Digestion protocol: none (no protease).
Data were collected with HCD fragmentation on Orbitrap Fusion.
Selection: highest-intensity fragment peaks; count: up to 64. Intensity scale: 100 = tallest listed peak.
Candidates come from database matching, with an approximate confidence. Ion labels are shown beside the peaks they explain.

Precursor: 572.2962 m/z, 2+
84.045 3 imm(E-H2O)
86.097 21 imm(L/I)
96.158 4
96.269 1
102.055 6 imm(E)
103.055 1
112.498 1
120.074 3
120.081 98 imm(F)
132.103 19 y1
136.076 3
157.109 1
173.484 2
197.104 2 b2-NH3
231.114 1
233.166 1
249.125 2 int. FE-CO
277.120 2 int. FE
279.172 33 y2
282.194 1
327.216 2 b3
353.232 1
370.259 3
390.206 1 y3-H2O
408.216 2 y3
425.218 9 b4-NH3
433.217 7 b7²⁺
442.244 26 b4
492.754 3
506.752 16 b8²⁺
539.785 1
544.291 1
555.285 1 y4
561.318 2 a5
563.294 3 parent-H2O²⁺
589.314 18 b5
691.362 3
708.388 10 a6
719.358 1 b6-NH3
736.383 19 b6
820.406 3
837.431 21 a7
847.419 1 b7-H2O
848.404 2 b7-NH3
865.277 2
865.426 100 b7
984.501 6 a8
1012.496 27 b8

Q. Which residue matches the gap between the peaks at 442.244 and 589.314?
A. The separation is 147.070, consistent with phenylalanine (F) at residue mass 147.068.

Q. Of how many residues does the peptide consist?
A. Number of residues: 9.

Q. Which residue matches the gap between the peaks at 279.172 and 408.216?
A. Here the gap is 129.044, a match for glutamate (E) with its residue mass of 129.043.

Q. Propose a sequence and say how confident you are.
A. RGIDFFEFL
Probability correct: 99%